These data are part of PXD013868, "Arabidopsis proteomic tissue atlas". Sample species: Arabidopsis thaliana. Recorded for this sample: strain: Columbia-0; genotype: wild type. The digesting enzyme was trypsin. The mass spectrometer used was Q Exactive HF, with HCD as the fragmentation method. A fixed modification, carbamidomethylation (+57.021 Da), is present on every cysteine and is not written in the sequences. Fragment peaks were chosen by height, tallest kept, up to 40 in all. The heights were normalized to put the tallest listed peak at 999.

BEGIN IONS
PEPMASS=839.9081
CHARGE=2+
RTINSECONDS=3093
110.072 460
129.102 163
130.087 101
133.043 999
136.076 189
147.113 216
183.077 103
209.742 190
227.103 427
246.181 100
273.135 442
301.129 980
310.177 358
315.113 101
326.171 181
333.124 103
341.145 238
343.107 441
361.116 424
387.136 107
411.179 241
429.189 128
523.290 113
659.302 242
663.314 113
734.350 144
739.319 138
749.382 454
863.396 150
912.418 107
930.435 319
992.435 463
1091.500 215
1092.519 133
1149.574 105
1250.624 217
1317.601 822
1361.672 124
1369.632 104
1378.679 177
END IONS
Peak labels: 147.113 is y1; 310.177 is y2; 523.290 is y4; 749.382 is y6; 1149.574 is y10; 1250.624 is y11; 1378.679 is y12; 301.129 is b2; 429.189 is b3; 930.435 is b8; 1369.632 is b12; 129.102 is y1-H2O; 130.087 is y1-NH3; 1361.672 is y12-NH3; 411.179 is b3-H2O; 912.418 is b8-H2O; 273.135 is a2; 227.103 is int. PE; 341.145 is int. PEN; 110.072 is H immonium; 136.076 is Y immonium
Best match: HYQTGETLPENVYK 99%
Modified residues: none
Formula: C75H111N19O25
Mass error: +1.1 ppm
Intensity explained: 52%
Bonds covered: 7 of 13
Order taken from the database: H1-Y2, G5-L8, P9-E10, N11-V12